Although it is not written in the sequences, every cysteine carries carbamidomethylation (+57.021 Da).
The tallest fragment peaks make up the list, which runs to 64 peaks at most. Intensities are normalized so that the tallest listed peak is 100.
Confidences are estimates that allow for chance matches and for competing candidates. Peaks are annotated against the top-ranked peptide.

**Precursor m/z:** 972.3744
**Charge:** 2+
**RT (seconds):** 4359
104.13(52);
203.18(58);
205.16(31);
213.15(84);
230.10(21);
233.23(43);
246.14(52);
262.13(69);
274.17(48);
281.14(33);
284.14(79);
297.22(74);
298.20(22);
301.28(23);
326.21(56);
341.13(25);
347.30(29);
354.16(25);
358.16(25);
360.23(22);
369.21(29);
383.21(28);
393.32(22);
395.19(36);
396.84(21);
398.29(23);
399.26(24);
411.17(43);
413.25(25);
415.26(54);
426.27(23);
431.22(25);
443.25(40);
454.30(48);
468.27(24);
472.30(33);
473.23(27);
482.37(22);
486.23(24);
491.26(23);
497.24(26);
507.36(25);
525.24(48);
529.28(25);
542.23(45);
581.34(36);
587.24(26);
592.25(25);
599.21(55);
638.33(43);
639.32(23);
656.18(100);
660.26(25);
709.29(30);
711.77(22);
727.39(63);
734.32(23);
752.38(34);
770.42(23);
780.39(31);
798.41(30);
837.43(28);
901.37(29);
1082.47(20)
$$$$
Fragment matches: 297.22 y2 +MM[+15.9949]; 354.16 y3 +G; 411.17 y4 +G; 542.23 y5 +M; 901.37 y10; 203.18 b2 +SD; 274.17 b3 +A; 486.23 b5 +PD; 727.39 b8 +LGA; 798.41 b9 +A; 468.27 b5-18; 709.29 b8-18; 780.39 b9-18; 837.43 b10-18; 1082.47 b13-18; 246.14 a3; 770.42 a9; 581.34 b6-18 or y6-18; 599.21 y6 or b6; 638.33 b7-18 or y7-18; 656.18 y7 or b7; 104.13 imm M
Rank 1: SDAPDLGAAGGMGGMGGMGGMM[+15.9949]
Match probability: 50%
Alternatives: SDAPDLGAAGGMGGMGGMGGM[+15.9949]M 25%; SDAPDLGAAGGMGGM[+15.9949]GGMGGMM 10%; SDAPDLGAAGGM[+15.9949]GGMGGMGGMM 5%
Same sequence; the site is what is uncertain.

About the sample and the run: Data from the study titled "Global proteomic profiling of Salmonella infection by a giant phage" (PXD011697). Taxonomy: Salmonella phage SPN3US. Digested with trypsin. The spectra were recorded on Orbitrap Fusion Lumos. Expect fragment mass errors of up to 0.5 m/z.